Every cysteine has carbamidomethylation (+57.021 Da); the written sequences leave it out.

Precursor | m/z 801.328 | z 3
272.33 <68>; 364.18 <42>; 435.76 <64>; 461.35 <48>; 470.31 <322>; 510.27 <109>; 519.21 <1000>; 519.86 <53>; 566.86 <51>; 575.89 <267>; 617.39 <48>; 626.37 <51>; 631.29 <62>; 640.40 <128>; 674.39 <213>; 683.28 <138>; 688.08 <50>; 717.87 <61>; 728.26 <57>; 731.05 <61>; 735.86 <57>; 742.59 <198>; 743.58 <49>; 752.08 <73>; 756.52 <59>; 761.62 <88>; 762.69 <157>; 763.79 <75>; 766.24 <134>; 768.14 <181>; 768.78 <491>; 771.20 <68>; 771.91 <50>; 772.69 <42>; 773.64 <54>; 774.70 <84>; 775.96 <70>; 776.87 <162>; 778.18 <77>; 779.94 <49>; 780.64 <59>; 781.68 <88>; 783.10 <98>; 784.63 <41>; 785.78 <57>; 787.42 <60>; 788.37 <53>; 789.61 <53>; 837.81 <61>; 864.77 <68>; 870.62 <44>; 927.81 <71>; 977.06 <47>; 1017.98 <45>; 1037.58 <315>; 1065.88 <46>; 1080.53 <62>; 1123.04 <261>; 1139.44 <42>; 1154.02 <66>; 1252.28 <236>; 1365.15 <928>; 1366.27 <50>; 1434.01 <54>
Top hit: (+42.01)-AEEQDLS(+79.97)EVELS(+79.97)PVGSEEPR
ID confidence: very high
Theoretical neutral mass: 2400.9611 Da
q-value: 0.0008
Protein: Transcription factor SOX-10 (Sox10, Q04888)
Species: Mus musculus
Order not fixed by the main ion series: A1-E2, E3-L6, S7-V9, P13-V14, G15-R20
Peak annotations:
- y_8^2, 435.76
- y_9-H3PO4^2, 470.31
- y_9^2, 519.21
- y_10^2, 575.89
- y_11^2, 640.40
- b_11-H2O^2 or y_6, 674.39
- b_11^2, 683.28
- b_12-H3PO4^2, 717.87
- b_6, 728.26
- b_13-H3PO4^2, 766.24
- parent-H3PO4^3, 768.78
- y_14^2, 837.81
- b_14^2, 864.77
- b_16-H2O^2, 927.81
- y_9, 1037.58
- y_18^2, 1080.53
- b_9, 1123.04
- b_10, 1252.28
- b_11, 1365.15
- b_11 isotope, 1366.27

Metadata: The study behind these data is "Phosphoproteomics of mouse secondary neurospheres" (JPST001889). Sample source (organism): Mus musculus. Sample details: material: secondary neurospheres (neural stem cells). Protease for the digest: trypsin. The instrument in this experiment was LTQ Orbitrap. Fragment tolerance: 0.5 m/z.